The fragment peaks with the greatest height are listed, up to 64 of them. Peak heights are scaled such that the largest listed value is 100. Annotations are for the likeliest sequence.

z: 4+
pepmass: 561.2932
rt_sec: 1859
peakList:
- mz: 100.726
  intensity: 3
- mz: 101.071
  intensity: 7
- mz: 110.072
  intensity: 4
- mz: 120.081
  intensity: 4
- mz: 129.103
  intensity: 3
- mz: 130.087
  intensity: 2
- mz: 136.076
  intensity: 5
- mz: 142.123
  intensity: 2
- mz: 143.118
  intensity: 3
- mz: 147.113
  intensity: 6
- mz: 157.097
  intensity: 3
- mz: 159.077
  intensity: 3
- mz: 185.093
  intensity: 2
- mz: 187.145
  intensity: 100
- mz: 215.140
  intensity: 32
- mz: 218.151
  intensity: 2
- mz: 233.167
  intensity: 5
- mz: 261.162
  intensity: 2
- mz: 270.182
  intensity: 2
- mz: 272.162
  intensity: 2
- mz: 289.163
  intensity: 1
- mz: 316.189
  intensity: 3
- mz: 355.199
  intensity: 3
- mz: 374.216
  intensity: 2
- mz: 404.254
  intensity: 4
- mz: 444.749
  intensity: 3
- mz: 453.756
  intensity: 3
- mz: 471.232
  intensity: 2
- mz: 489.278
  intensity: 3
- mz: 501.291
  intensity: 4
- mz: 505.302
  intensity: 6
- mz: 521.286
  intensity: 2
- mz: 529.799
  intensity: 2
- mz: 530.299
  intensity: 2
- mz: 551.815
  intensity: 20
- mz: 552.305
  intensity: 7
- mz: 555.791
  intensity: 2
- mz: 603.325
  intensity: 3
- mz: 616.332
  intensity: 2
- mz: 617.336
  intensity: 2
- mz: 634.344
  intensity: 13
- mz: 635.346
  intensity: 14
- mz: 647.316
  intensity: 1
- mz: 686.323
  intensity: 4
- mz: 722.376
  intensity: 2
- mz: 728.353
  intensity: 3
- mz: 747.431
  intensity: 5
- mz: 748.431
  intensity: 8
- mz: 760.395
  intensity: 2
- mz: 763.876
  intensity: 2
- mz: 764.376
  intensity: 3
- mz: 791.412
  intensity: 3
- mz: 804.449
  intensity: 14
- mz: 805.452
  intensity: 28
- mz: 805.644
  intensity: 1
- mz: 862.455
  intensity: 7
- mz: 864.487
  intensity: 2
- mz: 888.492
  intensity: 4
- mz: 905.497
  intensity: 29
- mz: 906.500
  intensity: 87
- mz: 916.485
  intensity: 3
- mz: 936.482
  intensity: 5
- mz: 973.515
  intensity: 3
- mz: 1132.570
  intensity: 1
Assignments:
289.163  y2+ +NR
489.278  y4+ +SI
603.325  y5+ +N
916.485  y8+ +EAI
973.515  y9+ +G
555.791  y10++ +H
722.376  y13++ +YGL
471.232  b4+
686.323  b6+ +SQ
1132.570  b10+
728.353  b13++ +HGE
763.876  b14++ +A
101.071  Q immonium
110.072  H immonium
136.076  Y immonium
764.376  b14++ iso1
Likeliest peptide: GRQESQLYGLHGEAINSINR
Match confidence: highly likely, 90%
Formula: C94H152N32O32; Monoisotopic mass: 2241.1250 Da; Backbone bonds with an ion: 11 of 19; Organism: Saccharomyces cerevisiae

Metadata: Organism of origin: Saccharomyces cerevisiae. The proteins were cleaved with trypsin. Ions fragmented via HCD.